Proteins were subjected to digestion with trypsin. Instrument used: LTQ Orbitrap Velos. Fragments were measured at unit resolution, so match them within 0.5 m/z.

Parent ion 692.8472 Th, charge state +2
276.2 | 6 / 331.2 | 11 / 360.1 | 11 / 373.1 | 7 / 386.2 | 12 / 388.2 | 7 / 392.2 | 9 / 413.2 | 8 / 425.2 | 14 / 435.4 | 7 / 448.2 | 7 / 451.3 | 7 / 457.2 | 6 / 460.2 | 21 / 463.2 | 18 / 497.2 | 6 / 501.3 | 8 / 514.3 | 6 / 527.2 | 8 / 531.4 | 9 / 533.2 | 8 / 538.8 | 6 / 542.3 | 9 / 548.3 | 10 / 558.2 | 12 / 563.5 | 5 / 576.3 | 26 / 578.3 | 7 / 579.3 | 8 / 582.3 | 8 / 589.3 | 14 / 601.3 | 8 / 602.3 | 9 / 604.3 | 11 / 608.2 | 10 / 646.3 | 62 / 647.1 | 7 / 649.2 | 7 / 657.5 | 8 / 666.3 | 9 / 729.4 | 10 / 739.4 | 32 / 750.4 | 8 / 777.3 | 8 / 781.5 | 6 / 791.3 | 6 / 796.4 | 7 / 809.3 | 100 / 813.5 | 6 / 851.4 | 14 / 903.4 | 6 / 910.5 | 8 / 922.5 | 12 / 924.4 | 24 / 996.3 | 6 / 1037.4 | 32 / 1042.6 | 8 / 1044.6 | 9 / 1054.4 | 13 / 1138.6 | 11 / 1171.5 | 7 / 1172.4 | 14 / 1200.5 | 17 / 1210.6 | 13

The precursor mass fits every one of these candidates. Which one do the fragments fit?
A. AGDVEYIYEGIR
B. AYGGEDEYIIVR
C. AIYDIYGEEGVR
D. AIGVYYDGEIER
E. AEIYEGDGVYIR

It's C: AIYDIYGEEGVR.

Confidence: 0.99
Identified fragments:
mz,ion
809.3,y7
646.3,y6
1037.4,y9
739.4,b6
576.3,b5
460.2,y4
463.2,b4
1200.5,y10
589.3,y5
1210.6,b11
1054.4,b9
922.5,y8
558.2,b5-H2O
331.2,y3
548.3,a5
657.5,y11++
647.1,y6 13C
796.4,b7
791.3,y7-H2O